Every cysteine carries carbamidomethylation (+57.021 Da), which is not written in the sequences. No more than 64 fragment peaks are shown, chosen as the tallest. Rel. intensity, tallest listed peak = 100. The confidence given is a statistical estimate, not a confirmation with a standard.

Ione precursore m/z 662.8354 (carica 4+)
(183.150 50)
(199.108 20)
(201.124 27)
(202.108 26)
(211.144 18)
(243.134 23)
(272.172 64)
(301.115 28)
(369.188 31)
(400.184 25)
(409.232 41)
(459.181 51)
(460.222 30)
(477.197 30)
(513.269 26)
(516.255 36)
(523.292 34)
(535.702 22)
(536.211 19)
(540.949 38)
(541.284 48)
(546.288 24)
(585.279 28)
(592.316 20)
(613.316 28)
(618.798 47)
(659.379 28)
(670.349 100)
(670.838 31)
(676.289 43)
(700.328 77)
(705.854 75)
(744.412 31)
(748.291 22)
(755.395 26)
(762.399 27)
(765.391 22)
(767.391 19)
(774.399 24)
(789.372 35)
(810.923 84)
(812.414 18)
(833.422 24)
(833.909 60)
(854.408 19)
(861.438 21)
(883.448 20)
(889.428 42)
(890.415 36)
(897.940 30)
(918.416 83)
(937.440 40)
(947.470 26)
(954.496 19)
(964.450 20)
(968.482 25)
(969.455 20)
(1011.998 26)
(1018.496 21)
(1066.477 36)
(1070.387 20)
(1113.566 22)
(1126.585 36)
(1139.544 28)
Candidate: VGDQLLEVQGENVKGIDFDEGMKK
Reliability: 0.90
Alternatives: none
PTMs: none; Theoretical neutral mass: 2647.3163 Da; Mass error: -1.4 ppm; Intensity explained: 16%; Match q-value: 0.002; From protein: peptidylprolyl isomerase (Esi_0197_0055, D8LHP1); Order not shown by the fragments: V1-Q4, G10-K14, G15-D17, F18-D19, E20-K24
Fragment matches:
* 833.909 = y15++
* 889.428 = y16-NH3++
* 897.940 = y16++
* 1139.544 = y10
* 513.269 = b5
* 755.395 = b7
* 947.470 = y17++
* 1011.998 = y18++
* 400.184 = b4
* 883.448 = prec+++
* 592.316 = y5
* 854.408 = y7

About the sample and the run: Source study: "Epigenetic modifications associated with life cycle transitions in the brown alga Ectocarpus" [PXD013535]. Sample from Ectocarpus siliculosus. Sample details: strain: Ec32; material: histones from isolated nuclei; extract: acid-extracted histones, SDS-PAGE gel band, protease digest. The digestion used trypsin. Data were collected with HCD fragmentation on Q Exactive HF-X.